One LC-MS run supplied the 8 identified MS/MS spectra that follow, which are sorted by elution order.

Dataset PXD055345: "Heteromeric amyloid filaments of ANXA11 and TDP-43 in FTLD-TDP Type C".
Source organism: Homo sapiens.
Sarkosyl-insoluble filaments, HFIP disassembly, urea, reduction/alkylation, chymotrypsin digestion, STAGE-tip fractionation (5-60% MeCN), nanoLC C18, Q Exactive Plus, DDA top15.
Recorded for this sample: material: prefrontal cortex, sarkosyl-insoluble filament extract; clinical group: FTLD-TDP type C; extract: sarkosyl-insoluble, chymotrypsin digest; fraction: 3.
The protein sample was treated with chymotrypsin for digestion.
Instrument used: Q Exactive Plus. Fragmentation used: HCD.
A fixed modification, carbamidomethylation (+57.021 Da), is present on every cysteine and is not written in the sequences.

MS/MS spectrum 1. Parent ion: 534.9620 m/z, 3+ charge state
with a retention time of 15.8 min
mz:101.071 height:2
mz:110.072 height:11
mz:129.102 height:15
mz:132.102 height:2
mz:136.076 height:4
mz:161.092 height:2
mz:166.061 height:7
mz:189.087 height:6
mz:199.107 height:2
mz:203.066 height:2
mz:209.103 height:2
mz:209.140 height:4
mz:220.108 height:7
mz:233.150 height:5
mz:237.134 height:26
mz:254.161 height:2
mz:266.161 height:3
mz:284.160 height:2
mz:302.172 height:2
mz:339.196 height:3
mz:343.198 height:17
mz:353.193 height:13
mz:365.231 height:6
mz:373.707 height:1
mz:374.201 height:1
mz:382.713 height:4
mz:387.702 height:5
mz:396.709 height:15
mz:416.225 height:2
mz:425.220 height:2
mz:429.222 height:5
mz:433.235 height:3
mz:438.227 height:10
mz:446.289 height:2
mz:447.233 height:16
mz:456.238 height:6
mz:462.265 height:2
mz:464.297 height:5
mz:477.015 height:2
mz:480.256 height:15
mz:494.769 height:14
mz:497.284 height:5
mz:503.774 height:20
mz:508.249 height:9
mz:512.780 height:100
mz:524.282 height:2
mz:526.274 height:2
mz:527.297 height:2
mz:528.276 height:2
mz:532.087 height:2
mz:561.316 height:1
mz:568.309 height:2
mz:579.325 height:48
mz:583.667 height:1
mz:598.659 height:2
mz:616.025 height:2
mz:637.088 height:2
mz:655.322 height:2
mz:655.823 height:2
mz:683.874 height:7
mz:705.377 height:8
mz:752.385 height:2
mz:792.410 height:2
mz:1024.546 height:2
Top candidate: VHKVDPRKDAHSTL
Match probability: 99%
Calculated mass: 1601.8638 Da
Share of listed intensity explained: 63%
Protein: Protein NipSnap homolog 1 (NIPSNAP1, Q9BPW8)
Precursor neutral mass: 1601.864 Da
Stretches of unproven order: V1-H2, P6-D9, A10-S12
Fragment assignments:
  512.78 y9^2
  579.33 b5
  237.13 b2
  503.77 y9-H2O^2
  343.20 internal KVD
  480.26 internal HKVD
  110.07 immonium H
  705.38 internal PRKDAH
  683.87 y12^2
  189.09 internal ST
  365.23 b3
  497.28 internal DPRK
  233.15 y2
  464.30 b4
  209.14 a2
  266.16 internal HK
  132.10 y1
  1024.55 y9
  528.28 y5
  254.16 internal PR
  446.29 b4-H2O
  161.09 internal ST-CO
  209.10 internal AH
  302.17 y3-H2O
  561.32 b5-H2O

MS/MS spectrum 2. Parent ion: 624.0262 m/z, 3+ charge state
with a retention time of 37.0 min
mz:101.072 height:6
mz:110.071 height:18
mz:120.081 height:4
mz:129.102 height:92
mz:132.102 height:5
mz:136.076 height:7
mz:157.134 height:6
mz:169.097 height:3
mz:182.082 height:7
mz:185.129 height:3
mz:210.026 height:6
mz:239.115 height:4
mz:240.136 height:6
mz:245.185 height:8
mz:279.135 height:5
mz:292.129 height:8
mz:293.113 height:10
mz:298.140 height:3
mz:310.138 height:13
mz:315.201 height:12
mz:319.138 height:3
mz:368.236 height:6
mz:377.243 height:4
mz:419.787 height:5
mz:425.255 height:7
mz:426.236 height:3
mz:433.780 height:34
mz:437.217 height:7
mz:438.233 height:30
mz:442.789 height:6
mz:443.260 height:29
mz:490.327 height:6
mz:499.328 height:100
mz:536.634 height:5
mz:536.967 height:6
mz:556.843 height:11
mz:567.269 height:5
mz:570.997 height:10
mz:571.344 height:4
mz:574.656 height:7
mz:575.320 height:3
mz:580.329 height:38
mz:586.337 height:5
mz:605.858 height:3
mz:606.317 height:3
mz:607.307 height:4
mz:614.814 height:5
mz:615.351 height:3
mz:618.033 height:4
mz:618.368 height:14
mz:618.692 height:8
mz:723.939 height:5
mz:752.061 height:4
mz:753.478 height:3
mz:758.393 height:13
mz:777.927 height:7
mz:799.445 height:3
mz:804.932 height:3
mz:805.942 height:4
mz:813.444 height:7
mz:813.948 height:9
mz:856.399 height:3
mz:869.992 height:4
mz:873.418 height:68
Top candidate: KNFRPDDPARKTKALL
Match probability: 90%
Calculated mass: 1869.0585 Da
Share of listed intensity explained: 34%
Protein: Dynamin-1 (DNM1, Q05193)
Precursor neutral mass: 1869.057 Da
Stretches of unproven order: K1-D6, P8-K13
Fragment assignments:
  499.33 y9^2
  873.42 b7
  758.39 b6
  556.84 y10^2
  813.95 b14^2 iso1
  245.19 y2
  777.93 b13^2
  437.22 b7^2
  813.44 b14^2
  490.33 y9-H2O^2
  132.10 y1
  120.08 immonium F
  869.99 b15^2
  856.40 b7-NH3
  804.93 b14-NH3^2

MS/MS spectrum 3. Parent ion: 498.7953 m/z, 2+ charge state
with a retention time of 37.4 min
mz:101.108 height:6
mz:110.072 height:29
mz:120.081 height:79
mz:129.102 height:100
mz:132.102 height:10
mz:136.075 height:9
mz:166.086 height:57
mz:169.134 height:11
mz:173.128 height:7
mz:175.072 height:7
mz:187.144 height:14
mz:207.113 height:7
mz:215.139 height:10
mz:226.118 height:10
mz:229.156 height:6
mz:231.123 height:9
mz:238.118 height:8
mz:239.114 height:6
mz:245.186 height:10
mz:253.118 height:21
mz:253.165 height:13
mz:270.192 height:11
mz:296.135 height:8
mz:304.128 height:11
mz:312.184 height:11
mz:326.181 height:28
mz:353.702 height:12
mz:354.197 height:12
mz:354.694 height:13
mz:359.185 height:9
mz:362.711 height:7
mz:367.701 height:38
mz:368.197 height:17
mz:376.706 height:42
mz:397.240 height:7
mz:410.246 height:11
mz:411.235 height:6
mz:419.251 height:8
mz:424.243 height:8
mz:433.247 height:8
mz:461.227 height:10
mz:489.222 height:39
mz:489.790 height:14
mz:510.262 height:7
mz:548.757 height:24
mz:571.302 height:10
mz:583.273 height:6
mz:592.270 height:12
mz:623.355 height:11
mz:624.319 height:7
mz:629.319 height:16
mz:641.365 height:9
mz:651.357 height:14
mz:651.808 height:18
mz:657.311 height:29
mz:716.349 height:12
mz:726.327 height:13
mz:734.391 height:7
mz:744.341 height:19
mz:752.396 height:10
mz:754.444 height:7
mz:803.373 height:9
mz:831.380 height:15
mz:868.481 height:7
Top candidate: KNITGHTLL
Match probability: 99%
Calculated mass: 995.5764 Da
Share of listed intensity explained: 26%
Protein: Malonate--CoA ligase ACSF3, mitochondrial (ACSF3, Q4G176)
Precursor neutral mass: 995.576 Da
Stretches of unproven order: T4-H6
Fragment assignments:
  376.71 b7^2
  367.70 b7-H2O^2
  110.07 immonium H
  326.18 b6^2
  651.36 b6
  489.79 parent-H2O^2
  623.36 y6-H2O
  132.10 y1
  226.12 b2-NH3
  245.19 y2
  641.37 y6
  296.14 internal TGH
  433.25 b8^2
  424.24 b8-H2O^2
  734.39 b7-H2O
  754.44 y7
  868.48 y8
  101.11 a1

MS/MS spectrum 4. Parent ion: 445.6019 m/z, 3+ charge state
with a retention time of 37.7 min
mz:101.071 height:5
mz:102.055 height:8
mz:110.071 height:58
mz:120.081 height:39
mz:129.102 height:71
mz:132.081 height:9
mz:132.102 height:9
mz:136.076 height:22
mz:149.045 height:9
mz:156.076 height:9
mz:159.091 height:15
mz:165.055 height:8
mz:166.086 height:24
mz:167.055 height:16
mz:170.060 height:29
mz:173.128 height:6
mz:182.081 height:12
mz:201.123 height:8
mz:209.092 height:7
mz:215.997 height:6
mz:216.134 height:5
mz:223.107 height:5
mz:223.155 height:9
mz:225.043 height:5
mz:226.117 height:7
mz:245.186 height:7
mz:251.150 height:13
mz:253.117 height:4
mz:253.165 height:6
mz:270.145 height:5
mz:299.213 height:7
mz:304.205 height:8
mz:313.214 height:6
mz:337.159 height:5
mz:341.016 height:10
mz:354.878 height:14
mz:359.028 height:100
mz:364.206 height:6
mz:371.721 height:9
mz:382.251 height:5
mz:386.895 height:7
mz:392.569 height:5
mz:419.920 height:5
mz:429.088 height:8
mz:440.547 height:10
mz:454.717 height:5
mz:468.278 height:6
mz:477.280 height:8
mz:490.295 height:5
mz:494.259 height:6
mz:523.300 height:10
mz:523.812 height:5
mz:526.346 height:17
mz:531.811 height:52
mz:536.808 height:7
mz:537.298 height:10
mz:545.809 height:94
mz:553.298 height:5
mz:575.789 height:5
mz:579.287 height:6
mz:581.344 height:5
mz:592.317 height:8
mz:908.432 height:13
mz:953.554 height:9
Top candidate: IRAGKVEAQHIL
Match probability: 99%
Calculated mass: 1333.7830 Da
Share of listed intensity explained: 29%
Protein: Pyrroline-5-carboxylate reductase 3 (PYCR3, Q53H96)
Precursor neutral mass: 1333.784 Da
Stretches of unproven order: I1-K5, A8-Q9
Fragment assignments:
  545.81 b10^2
  110.07 immonium H
  526.35 b5
  537.30 b10-NH3^2
  953.55 b9
  132.10 y1
  477.28 b9^2
  102.06 immonium E
  304.21 b6-H2O^2
  536.81 b10-H2O^2
  245.19 y2
  313.21 b6^2
  253.17 b2-NH3
  468.28 b9-H2O^2
  581.34 y5
  337.16 internal AQH
  101.07 immonium Q

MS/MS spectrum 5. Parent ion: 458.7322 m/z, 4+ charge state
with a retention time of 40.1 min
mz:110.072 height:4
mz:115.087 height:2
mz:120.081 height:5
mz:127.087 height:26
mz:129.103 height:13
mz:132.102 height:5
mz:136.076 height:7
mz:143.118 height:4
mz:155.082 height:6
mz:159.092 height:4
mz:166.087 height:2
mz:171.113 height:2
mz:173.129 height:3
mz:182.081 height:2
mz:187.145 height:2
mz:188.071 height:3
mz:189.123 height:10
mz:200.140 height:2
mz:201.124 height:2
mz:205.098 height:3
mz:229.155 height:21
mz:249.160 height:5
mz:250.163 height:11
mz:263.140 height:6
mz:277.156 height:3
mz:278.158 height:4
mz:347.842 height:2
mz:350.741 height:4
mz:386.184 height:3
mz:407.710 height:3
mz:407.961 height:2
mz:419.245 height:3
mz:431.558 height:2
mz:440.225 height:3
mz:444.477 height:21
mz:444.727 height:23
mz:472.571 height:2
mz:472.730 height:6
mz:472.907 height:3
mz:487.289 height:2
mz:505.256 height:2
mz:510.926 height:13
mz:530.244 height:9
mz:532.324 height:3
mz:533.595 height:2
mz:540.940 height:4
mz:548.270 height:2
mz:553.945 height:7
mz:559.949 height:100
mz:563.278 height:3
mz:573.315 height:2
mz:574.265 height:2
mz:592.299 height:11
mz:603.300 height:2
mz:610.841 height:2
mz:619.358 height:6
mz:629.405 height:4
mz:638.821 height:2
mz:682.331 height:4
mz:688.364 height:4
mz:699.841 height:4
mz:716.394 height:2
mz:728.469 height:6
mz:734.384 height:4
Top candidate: GPGTRSAAREDDSIRPF
Match probability: 99%
Calculated mass: 1830.8973 Da
Share of listed intensity explained: 54%
Protein: Epoxide hydrolase 1 (EPHX1, P07099)
Precursor neutral mass: 1830.900 Da
Stretches of unproven order: T4-R5, A8-D11
Fragment assignments:
  559.95 y15^3
  127.09 a2
  444.73 y16^4 iso1
  444.48 y16^4
  592.30 y16^3
  619.36 y5
  263.14 y2
  155.08 b2
  120.08 immonium F
  540.94 y14^3
  734.38 y6
  682.33 y12^2
  173.13 internal SI-CO
  419.25 y3
  532.32 y4
  603.30 y10^2
  201.12 internal SI
  166.09 y1
  638.82 y11^2

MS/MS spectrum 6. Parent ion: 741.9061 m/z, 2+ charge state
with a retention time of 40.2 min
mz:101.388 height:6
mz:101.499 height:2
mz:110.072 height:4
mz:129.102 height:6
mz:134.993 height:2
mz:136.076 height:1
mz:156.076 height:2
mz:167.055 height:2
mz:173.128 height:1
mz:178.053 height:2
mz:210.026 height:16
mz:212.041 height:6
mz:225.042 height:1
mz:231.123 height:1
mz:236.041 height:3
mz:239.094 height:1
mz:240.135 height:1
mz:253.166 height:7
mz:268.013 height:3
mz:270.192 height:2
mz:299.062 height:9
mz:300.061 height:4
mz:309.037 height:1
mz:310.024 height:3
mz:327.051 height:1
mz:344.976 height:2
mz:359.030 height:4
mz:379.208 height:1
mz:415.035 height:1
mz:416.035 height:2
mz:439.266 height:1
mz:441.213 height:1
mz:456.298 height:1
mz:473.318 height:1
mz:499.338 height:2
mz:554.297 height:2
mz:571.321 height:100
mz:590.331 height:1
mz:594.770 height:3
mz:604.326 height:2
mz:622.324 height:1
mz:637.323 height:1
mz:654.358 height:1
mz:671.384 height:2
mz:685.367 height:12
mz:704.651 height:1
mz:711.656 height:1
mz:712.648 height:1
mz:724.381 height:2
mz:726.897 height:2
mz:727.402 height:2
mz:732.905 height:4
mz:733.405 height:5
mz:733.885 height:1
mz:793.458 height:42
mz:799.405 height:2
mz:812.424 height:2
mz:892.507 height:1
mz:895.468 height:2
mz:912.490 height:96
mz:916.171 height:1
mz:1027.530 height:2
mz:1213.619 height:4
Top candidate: IRSVDPGSPAARSGL
Match probability: 90%
Calculated mass: 1481.7950 Da
Share of listed intensity explained: 61%
Protein: Na(+)/H(+) exchange regulatory cofactor NHE-RF2 (NHERF2, Q15599)
Precursor neutral mass: 1481.798 Da
Stretches of unproven order: S3-V4, P6-S8, P9-R12, S13-L15
Fragment assignments:
  571.32 b5
  912.49 y10
  685.37 y14^2
  253.17 b2-NH3
  733.41 parent-NH3^2
  732.91 parent-H2O^2
  1213.62 y13
  270.19 b2
  604.33 b12^2
  812.42 b8
  554.30 b5-NH3
  895.47 y10-NH3
  671.38 y7
  1027.53 y11
  654.36 y7-NH3
  456.30 b4
  439.27 b4-NH3
  240.14 internal PAA

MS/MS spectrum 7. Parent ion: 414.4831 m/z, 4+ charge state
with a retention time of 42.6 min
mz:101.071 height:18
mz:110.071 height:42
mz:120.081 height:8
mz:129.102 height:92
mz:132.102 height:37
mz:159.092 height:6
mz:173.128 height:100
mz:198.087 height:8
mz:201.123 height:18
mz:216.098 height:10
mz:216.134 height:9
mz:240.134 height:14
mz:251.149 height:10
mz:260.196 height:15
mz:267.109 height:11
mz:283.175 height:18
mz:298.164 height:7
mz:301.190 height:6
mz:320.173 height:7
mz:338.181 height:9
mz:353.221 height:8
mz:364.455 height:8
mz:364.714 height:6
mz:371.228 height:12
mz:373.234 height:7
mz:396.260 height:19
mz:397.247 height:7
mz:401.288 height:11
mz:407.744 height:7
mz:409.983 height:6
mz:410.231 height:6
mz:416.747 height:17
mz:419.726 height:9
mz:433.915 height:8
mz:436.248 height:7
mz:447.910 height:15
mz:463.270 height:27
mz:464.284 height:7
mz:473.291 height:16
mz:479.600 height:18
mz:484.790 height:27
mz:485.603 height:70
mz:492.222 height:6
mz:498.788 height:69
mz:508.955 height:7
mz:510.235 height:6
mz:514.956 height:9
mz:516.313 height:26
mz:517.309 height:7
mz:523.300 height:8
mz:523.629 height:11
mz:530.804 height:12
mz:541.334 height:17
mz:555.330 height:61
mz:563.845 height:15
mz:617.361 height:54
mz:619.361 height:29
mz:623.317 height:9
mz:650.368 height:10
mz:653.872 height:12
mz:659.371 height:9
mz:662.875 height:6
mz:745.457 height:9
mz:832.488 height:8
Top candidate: SLHEKDLSKTDRLL
Match probability: 99%
Calculated mass: 1653.9050 Da
Share of listed intensity explained: 48%
Protein: Protein piccolo (PCLO, Q9Y6V0)
Precursor neutral mass: 1653.903 Da
Stretches of unproven order: E4-K5, R12-L13
Fragment assignments:
  173.13 a2
  485.60 y12^3
  617.36 y5
  110.07 immonium H
  132.10 y1
  516.31 y4
  201.12 b2
  416.75 y7^2
  473.29 y8^2
  530.80 y9^2
  267.11 internal HE
  401.29 y3
  251.15 internal LH
  650.37 y11-H2O^2
  745.46 y6
  216.13 internal SK
  338.18 b3
  659.37 y11^2
  523.30 y13^3
  364.46 y12^4
  832.49 y7
  373.23 y6^2
  407.74 y7-H2O^2
  298.16 b5^2
  320.17 b3-H2O
  464.28 y8-H2O^2
  510.24 internal HEKD
  364.71 y6-NH3^2
  410.23 parent-NH3^4
  409.98 parent-H2O^4

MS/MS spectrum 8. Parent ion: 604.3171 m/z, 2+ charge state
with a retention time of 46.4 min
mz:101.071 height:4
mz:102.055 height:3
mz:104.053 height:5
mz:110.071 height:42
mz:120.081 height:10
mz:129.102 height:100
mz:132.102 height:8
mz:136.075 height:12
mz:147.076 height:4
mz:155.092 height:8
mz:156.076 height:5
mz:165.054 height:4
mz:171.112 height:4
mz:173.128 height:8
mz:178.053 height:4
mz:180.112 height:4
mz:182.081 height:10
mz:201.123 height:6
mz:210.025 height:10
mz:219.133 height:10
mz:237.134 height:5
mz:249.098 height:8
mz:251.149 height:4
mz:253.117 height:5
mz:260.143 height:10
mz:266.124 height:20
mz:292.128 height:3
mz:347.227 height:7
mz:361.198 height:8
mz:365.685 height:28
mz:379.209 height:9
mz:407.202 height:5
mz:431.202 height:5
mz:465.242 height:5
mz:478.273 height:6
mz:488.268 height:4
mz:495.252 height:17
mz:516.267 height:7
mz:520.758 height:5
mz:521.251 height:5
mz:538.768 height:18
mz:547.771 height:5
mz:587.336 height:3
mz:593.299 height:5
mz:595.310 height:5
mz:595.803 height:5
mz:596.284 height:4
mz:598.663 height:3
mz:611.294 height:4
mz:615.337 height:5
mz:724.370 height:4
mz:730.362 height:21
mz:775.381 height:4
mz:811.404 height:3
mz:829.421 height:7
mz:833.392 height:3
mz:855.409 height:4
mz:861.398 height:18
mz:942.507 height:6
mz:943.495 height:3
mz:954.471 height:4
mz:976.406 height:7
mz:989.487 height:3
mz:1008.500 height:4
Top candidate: HQLHVDMKSL
Match probability: 99%
Calculated mass: 1206.6179 Da
Share of listed intensity explained: 55%
Protein: Plectin (PLEC, Q15149)
Precursor neutral mass: 1206.620 Da
Stretches of unproven order: H1-Q2
Fragment assignments:
  110.07 immonium H
  365.69 b6^2
  730.36 b6
  266.12 b2
  861.40 b7
  538.77 b9^2
  495.25 b8^2
  260.14 internal MK
  219.13 y2
  379.21 b3
  249.10 b2-NH3
  132.10 y1
  361.20 b3-H2O
  829.42 y7
  516.27 b4
  347.23 y3
  478.27 y4
  201.12 y2-H2O
  942.51 y8
  615.34 b5
  595.80 parent-NH3^2
  237.13 internal HV
  465.24 internal LHVD
  593.30 y5
  104.05 immonium M
  595.31 parent-H2O^2
  431.20 b7^2
  101.07 immonium Q
  251.15 internal LH
  587.34 a5
  989.49 b8
  811.40 y7-H2O